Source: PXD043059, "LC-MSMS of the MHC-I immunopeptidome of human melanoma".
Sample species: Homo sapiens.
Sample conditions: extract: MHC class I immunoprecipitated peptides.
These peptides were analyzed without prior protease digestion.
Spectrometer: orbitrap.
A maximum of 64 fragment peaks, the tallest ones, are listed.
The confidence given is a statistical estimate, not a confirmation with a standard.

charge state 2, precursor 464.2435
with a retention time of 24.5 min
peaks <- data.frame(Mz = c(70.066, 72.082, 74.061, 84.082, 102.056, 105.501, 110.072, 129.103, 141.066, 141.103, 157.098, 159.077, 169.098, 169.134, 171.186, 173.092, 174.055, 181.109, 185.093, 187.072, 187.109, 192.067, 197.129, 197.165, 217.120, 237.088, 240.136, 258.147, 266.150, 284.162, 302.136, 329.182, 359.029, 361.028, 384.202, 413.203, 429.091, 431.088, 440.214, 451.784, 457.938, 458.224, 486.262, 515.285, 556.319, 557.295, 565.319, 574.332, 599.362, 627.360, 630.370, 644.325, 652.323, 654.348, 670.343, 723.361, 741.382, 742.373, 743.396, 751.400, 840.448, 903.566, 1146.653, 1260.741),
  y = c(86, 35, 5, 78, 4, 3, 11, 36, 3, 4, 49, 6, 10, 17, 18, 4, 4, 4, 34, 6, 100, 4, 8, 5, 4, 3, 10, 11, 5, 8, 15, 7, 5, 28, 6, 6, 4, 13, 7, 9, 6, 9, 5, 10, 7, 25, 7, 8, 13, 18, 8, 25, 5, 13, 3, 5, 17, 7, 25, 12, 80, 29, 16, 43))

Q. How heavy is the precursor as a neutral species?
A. From (m/z − 1.00728) × 2 we get 926.472 Da.

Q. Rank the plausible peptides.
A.
1. SPVEKEAPA (0.99)

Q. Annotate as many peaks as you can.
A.
- 187.11: y2+
- 70.07: imm P
- 840.45: y8+
- 84.08: imm K-NH3
- 157.10: a2+
- 72.08: imm V
- 185.09: b2+
- 644.33: y6+
- 743.40: y7+
- 169.13: internal PV-CO
- 741.38: b7+
- 654.35: internal PVEKEA
- 258.15: y3+
- 169.10: y2-H2O+
- 515.29: y5+
- 240.14: y3-H2O+
- 458.22: internal EKEA
- 284.16: b3+
- 197.13: internal PV
- 329.18: internal KEA
- 413.20: b4+
- 486.26: internal VEKE
- 266.15: b3-H2O+
- 102.06: imm E
- 670.34: b6+

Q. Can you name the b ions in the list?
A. b2, b3, b4, b6 and b7.

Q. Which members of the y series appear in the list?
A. y2, y3, y5, y6, y7 and y8.

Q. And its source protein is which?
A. Myristoylated alanine-rich C-kinase substrate (MARCKS, P29966), residues 101 to 109.

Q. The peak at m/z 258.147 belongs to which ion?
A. m/z 258.147 = y3+; the last 3 residues (APA), charge 1+.